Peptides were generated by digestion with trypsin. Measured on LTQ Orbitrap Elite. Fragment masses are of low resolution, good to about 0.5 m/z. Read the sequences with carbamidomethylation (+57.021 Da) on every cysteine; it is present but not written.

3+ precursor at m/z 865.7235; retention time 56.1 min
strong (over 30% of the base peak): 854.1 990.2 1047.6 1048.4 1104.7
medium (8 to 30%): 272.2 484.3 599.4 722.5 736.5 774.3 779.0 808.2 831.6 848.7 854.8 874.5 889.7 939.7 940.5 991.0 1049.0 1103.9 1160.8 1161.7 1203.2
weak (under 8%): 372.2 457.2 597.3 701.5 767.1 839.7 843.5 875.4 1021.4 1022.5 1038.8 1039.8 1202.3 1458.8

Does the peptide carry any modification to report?
No modification to report.

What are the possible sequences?
QFLIDTTDETCHLFGGFEHGDR
Posterior probability: 0.99

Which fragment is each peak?
272.2,y2-H2O
372.2,b3-NH3
484.3,y4
599.4,b5-H2O
701.5,b6-NH3
722.5,b12-H2O^2+
736.5,y19^3+
767.1,y13^2+
774.3,y20^3+
779.0,b13-H2O^2+
831.6,y14^2+
874.5,y8
875.4,y8 iso1
889.7,b15^2+
939.7,y16^2+
990.2,y17^2+
1021.4,y9
1022.5,y9 iso1
1047.6,y18^2+
1103.9,y19^2+
1160.8,y20^2+